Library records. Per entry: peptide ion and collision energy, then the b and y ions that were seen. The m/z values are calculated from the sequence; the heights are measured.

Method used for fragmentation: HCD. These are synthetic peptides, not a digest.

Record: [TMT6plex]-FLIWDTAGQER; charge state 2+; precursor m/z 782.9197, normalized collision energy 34
175.1190	35	y1
304.1616	4	y2
377.2386	66	b1
432.2201	1	y3
489.2416	5	y4
490.3227	65	b2
560.2787	7	y5
603.4067	59	b3
661.3264	100	y6
776.3533	20	y7
789.4861	13	b4
904.5130	56	b5
962.4326	44	y8
1005.5607	9	b6
1075.5167	32	y9
1133.6193	7	b8
1188.6007	30	y10
1261.6779	5	b9
1390.7205	7	b10

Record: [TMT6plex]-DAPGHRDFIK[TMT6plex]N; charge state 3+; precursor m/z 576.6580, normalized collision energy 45
133.0608	7	y1
345.1971	100	b1
354.1873	8	b5^2
416.2343	56	b2
432.2379	4	b6^2
489.7514	15	b7^2
490.3187	22	y2
513.2870	12	b3
563.2856	6	b8^2
570.3085	63	b4
603.4027	9	y3
608.3434	3	y8^2
619.8276	5	b9^2
656.8698	4	y9^2
692.3884	7	y10^2
707.3674	11	b5
750.4711	9	y4
865.4981	8	y5

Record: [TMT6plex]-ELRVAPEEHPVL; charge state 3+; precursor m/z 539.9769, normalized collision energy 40
231.1703	6	y2
314.7026	5	b3^2
328.2231	9	y3
359.2128	5	b1
364.2368	1	b4^2
399.7554	5	b5^2
448.2818	2	b6^2
472.2969	2	b2
512.8030	30	b7^2
577.3243	100	b8^2
628.3979	2	b3
645.8538	37	b9^2
798.5035	2	b5
1024.5989	4	b7
1153.6415	13	b8

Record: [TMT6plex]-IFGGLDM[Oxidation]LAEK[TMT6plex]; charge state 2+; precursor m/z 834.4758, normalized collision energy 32
343.2543	100	b1
376.2757	63	y1
490.3227	42	b2
505.3183	31	y2
547.3442	18	b3
576.3555	33	y3
604.3656	15	b4
663.3523	6	y10^2
689.4395	22	y4
717.4497	19	b5
832.4766	82	b6
836.4749	32	y5
951.5018	10	y6
979.5120	8	b7
1064.5859	4	y7
1092.5961	10	b8
1121.6074	7	y8
1163.6332	9	b9
1178.6288	18	y9
1292.6758	13	b10
1325.6973	35	y10

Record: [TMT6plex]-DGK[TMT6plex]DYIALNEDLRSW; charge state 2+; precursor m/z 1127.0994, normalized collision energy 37
292.1292	7	y2
345.1971	20	b1
448.2303	5	y3
561.3143	100	y4
611.3476	11	b7^2
667.8896	7	b8^2
676.3413	11	y5
724.9111	5	b9^2
759.4765	5	b3
805.3839	5	y6
846.9459	24	b11^2
874.5035	38	b4
919.4268	6	y7
955.0045	32	y14^2
981.5385	12	b13^2
1025.0544	6	b14^2
1037.5668	9	b5
1103.5480	6	y9
1150.6509	7	b6
1216.6321	5	y10
1221.6880	7	b7
1379.6954	9	y11
1692.8845	5	b11

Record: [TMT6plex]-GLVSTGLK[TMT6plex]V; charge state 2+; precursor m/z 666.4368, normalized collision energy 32
287.1917	28	b1
400.2757	70	b2
475.3441	30	y2
499.3441	67	b3
586.3762	24	b4
588.4282	6	y3
607.8973	100	b8^2
645.4497	30	y4
687.4238	16	b5
744.4453	9	b6
746.4974	17	y5
833.5294	43	y6
857.5294	13	b7
932.5978	22	y7
1045.6819	7	y8

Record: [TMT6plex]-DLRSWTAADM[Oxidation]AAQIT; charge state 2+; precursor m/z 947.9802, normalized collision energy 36
120.0655	7	y1
233.1496	5	y2
345.1971	19	b1
458.2812	2	b2
530.2928	5	b7^2
565.8114	6	b8^2
614.3823	2	b3
623.3249	100	b9^2
696.8426	30	b10^2
701.4144	2	b4
732.3611	25	b11^2
767.8797	22	b12^2
831.9090	13	b13^2
887.4937	1	b5
888.4510	3	b14^2
988.5413	2	b6
1059.5785	3	b7
1130.6156	2	b8
1245.6425	10	b9
1534.7522	1	b12

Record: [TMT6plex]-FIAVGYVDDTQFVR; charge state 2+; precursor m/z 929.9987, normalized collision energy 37
175.1190	32	y1
274.1874	5	y2
377.2386	100	b1
421.2558	6	y3
490.3227	64	b2
549.3143	5	y4
561.3598	83	b3
650.3621	88	y5
660.4282	40	b4
717.4497	24	b5
765.3890	46	y6
979.5814	8	b7
1094.6084	8	b8
1142.5476	4	y9
1199.5691	23	y10
1209.6353	10	b9
1298.6376	10	y11
1310.6830	2	b10
1369.6747	14	y12
1482.7587	6	y13

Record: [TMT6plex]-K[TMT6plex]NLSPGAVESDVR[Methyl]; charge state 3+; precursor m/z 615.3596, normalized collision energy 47
189.1346	39	y1
288.2030	100	y2
294.2177	6	b1^2
351.2392	24	b2^2
407.7812	12	b3^2
451.2972	13	b4^2
490.2620	4	y4
499.8236	1	b5^2
528.3343	20	b6^2
563.8528	13	b7^2
587.4281	4	b1
613.3871	2	b8^2
619.3046	3	y5
701.4710	9	b2
718.3730	2	y6
789.4101	2	y7
814.5551	3	b3
846.4316	4	y8
901.5871	4	b4
943.4843	6	y9
1030.5164	2	y10

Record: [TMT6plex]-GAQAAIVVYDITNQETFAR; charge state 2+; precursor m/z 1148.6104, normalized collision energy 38
175.1190	25	y1
246.1561	6	y2
287.1917	23	b1
358.2288	35	b2
393.2245	6	y3
486.2874	64	b3
494.2722	18	y4
557.3245	68	b4
623.3148	5	y5
628.3616	100	b5
741.4457	61	b6
751.3734	7	y6
840.5141	41	b7
865.4163	6	y7
939.5825	16	b8
966.4639	8	y8
1079.5480	55	y9
1102.6458	4	b9
1194.5750	8	y10
1217.6727	13	b10
1330.7568	3	b11
1357.6383	16	y11
1456.7067	14	y12
1555.7751	15	y13
1668.8591	6	y14
1739.8962	5	y15
1810.9333	5	y16

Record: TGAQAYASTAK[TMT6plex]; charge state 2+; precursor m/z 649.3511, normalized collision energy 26
159.0764	6	b2
230.1135	8	b3
358.1721	33	b4
376.2757	35	y1
429.2092	46	b5
447.3128	42	y2
548.3605	32	y3
592.2725	30	b6
635.3926	78	y4
663.3097	22	b7
706.4297	100	y5
869.4930	64	y6
940.5301	35	y7